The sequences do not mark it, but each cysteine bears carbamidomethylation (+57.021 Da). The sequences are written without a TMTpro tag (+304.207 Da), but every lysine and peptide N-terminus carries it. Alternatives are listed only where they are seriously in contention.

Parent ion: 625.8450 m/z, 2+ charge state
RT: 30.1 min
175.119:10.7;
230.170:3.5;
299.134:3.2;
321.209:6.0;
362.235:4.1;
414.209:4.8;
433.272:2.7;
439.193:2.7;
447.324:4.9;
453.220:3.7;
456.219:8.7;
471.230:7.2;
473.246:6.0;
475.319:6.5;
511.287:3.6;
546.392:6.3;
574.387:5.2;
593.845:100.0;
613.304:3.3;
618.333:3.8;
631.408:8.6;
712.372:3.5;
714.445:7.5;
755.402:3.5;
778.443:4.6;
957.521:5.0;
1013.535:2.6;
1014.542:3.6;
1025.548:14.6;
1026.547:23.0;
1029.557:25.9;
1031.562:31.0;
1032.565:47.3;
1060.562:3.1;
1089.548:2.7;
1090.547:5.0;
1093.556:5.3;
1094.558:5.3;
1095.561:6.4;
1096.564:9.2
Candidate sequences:
- GIVGM[+15.9949]P[+15.9949]GQR, 70%
- something unlisted, 30%
Marked peaks:
175.119:10.7 (y1+);
230.170:3.5 (none);
299.134:3.2 (none);
321.209:6.0 (none);
362.235:4.1 (b1+);
414.209:4.8 (none);
433.272:2.7 (none);
439.193:2.7 (none);
447.324:4.9 (a2+);
453.220:3.7 (none);
456.219:8.7 (y4-NH3+);
471.230:7.2 (none);
473.246:6.0 (y4+);
475.319:6.5 (b2+);
511.287:3.6 (none);
546.392:6.3 (a3+);
574.387:5.2 (b3+);
593.845:100.0 (prec-CH4SO++);
613.304:3.3 (y6-CH4SO+);
618.333:3.8 (none);
631.408:8.6 (b4+);
712.372:3.5 (y7-CH4SO+);
714.445:7.5 (b5-CH4SO+);
755.402:3.5 (none);
778.443:4.6 (b5+);
957.521:5.0 (none);
1013.535:2.6 (none);
1014.542:3.6 (none);
1025.548:14.6 (none);
1026.547:23.0 (none);
1029.557:25.9 (none);
1031.562:31.0 (none);
1032.565:47.3 (none);
1060.562:3.1 (none);
1089.548:2.7 (none);
1090.547:5.0 (none);
1093.556:5.3 (none);
1094.558:5.3 (none);
1095.561:6.4 (none);
1096.564:9.2 (none)

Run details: The sample was obtained from Homo sapiens. Protease: trypsin. MS instrument: Orbitrap Exploris 480 | fragmentation: HCD.